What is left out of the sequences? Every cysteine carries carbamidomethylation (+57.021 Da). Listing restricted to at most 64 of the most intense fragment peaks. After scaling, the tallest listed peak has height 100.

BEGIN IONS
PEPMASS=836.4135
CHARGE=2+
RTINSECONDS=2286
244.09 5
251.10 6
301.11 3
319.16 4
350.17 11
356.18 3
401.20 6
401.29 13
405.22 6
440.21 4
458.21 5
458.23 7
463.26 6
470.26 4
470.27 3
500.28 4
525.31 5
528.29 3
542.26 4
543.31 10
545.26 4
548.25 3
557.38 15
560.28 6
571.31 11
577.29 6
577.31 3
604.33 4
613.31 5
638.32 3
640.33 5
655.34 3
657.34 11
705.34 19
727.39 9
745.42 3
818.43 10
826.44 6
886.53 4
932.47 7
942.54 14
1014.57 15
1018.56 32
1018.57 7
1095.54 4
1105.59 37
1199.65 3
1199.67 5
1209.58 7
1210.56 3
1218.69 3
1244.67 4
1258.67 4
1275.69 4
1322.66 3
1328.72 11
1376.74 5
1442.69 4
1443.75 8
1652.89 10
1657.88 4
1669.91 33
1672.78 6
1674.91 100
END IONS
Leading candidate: SYVINYNIGQDMVR (prob. 99%)
PTMs: none
Precursor mass error: +2.3 ppm
Intensity explained: 18%
Bond coverage: 8 of 13
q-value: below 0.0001
Observed mass: 1670.812 Da
Order not fixed by the main ion series: S1-Y2, G9-D11, M12-R14
Labelled peaks:
- 251.10: b2
- 350.17: b3
- 401.20: y7-NH3^2
- 405.22: y3
- 458.23: y8-NH3^2
- 463.26: b4
- 560.28: b5-NH3
- 577.29: b5
- 705.34: y6
- 818.43: y7
- 932.47: y8
- 1095.54: y9
- 1209.58: y10
- 1322.66: y11

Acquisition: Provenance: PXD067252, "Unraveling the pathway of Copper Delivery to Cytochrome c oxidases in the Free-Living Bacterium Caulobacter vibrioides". Species sampled: Caulobacter vibrioides NA1000. Sample conditions: strain: NA1000; material: whole cells. Enzyme used for proteolysis: trypsin. Data acquired on timsTOF Pro.